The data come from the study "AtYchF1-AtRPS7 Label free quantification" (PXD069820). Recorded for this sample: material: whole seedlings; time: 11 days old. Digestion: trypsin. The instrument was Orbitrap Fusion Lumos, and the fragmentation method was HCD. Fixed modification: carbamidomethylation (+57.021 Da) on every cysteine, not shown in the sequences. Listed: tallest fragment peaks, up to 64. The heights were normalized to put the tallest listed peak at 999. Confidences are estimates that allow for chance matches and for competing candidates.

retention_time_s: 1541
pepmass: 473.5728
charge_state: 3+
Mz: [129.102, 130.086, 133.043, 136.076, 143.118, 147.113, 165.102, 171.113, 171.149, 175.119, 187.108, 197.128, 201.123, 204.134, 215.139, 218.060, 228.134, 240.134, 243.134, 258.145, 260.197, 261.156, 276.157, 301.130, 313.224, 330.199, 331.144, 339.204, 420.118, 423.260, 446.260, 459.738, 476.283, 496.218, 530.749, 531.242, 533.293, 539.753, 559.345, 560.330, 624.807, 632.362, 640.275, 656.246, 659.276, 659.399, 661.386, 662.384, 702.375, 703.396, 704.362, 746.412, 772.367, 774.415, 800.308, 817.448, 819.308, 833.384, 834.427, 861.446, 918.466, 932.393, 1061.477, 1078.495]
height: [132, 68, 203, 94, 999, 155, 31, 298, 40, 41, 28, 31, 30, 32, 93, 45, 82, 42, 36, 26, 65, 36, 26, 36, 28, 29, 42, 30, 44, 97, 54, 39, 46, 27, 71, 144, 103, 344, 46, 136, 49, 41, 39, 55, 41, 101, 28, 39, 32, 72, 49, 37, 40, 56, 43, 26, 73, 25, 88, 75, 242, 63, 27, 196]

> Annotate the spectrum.
147.113 = y1 +K | 260.197 = y2 +L | 423.260 = y3 +Y | 330.199 = y5++ +VH | 774.415 = y6 +D | 861.446 = y7 +S | 918.466 = y8 +G | 459.738 = y8++ | 1078.495 = y9 +C | 539.753 = y9++ | 624.807 = y11++ +GI | 171.113 = b2 +AV | 228.134 = b3 +G | 129.102 = y1-H2O | 130.086 = y1-NH3 | 1061.477 = y9-NH3 | 530.749 = y9-H2O++ | 531.242 = y9-NH3++ | 143.118 = a2 | 218.060 = int. CG | 301.130 = int. HY | 331.144 = int. GIC | 420.118 = int. CGSD | 133.043 = immonium C(cam) | 136.076 = immonium Y

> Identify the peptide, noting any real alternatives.
AVGICGSDVHYLK
Estimated probability: 90%

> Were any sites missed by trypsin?
It has none.

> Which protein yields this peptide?
Sorbitol dehydrogenase (SDH, Q9FJ95), residues 50 to 62.

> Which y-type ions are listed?
y1, y2, y3, y5, y6, y7, y8, y9 and y11.